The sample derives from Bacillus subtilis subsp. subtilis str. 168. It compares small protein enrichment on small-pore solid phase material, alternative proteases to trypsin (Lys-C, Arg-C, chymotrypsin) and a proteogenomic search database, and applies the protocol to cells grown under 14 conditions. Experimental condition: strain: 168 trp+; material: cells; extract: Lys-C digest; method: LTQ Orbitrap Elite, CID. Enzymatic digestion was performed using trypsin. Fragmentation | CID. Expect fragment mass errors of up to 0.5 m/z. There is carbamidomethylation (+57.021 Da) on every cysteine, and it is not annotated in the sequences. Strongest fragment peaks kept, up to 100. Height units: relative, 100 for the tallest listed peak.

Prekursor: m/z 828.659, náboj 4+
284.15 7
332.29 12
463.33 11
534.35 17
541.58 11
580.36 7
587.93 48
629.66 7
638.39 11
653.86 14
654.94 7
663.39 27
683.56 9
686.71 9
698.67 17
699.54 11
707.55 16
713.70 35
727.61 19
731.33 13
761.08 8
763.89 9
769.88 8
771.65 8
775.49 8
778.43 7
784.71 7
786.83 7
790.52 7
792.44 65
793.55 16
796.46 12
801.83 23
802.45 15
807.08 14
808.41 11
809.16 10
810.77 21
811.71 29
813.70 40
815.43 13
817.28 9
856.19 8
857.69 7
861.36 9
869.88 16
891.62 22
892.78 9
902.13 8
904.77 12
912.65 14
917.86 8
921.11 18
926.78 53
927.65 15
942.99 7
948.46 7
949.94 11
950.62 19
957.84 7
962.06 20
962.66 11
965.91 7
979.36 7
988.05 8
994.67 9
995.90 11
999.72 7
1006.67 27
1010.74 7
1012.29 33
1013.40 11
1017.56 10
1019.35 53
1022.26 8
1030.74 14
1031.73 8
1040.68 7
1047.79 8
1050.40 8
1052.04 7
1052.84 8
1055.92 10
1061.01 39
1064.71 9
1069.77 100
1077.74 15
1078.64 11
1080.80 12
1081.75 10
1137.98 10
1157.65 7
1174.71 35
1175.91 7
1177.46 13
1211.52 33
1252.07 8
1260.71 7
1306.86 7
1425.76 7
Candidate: (+43.01)-NEGFKELLNTLADHLLANTPADVEEAMGQK
Confidence: probable, 85%
Alternatives: anything else [outside chance, 15%]
Explained intensity: 44%; Backbone bonds with an ion: 13 of 29; From protein: Elongation factor Ts (tsf, P80700); Neutral mass: 3310.607 Da; Order not fixed by the main ion series: N1-D13, A17-N18, G28-K30
Fragment matches: y3 332.29 | y4 463.33 | y5 534.35 | y11^2+ 587.93 | y12^2+ 638.39 | y6 663.39 | b19^3+ 713.70 | y7 792.44 | y7 iso1 793.55 | b14^2+ 813.70 | y8 891.62 | y8 iso1 892.78 | y17^2+ 912.65 | b16^2+ 926.78 | y9 1006.67 | b18^2+ 1019.35 | b19^2+ 1069.77 | y10 1077.74 | y10 iso1 1078.64 | y11-17 1157.65 | y11 1174.71 | b22^2+ 1211.52 | b23^2+ 1260.71